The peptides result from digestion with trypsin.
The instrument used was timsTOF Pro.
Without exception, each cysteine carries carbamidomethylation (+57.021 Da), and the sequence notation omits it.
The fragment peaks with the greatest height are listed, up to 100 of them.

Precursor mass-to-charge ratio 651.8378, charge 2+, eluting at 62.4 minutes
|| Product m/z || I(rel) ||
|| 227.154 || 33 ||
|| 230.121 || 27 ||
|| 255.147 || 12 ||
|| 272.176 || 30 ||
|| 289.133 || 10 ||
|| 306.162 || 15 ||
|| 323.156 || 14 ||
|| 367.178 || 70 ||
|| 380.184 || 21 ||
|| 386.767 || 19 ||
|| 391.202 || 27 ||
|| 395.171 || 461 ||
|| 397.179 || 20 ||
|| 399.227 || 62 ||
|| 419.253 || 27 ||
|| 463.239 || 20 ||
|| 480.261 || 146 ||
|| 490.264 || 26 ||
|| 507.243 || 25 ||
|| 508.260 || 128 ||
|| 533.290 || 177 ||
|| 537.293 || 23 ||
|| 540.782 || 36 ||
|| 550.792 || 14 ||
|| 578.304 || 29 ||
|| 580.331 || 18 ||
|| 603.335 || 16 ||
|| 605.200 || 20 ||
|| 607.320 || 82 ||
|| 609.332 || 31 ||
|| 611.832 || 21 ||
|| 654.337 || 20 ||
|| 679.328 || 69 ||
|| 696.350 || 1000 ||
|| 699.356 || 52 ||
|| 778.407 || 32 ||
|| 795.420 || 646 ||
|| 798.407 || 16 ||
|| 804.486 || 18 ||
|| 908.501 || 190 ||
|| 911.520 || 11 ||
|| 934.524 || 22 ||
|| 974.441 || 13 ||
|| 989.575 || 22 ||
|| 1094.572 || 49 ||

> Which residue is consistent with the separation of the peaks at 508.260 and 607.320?
Delta = 99.060; match: valine (V) (residue mass 99.068).

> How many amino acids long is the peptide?
Residue count: 10.

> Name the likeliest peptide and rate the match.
{"[Gln->pyro-Glu]-QPWLVYNLMR": "high, 99%"}

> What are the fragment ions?
289.133 y(2)-NH3
306.162 y(2)
367.178 a(3)
395.171 b(3)
480.261 a(4)
490.264 int(LVYN)
508.260 b(4)
533.290 y(4)
607.320 b(5)
679.328 y(5)-NH3
696.350 y(5)
778.407 y(6)-NH3
795.420 y(6)
908.501 y(7)
1094.572 y(8)

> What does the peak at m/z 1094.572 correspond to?
The peak at m/z 1094.572 comes from y(8), that is, the last 8 residues (WLVYNLMR), charge 1+.

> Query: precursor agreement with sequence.
The calculated m/z comes out at 651.8368, for an error of +1.5 ppm.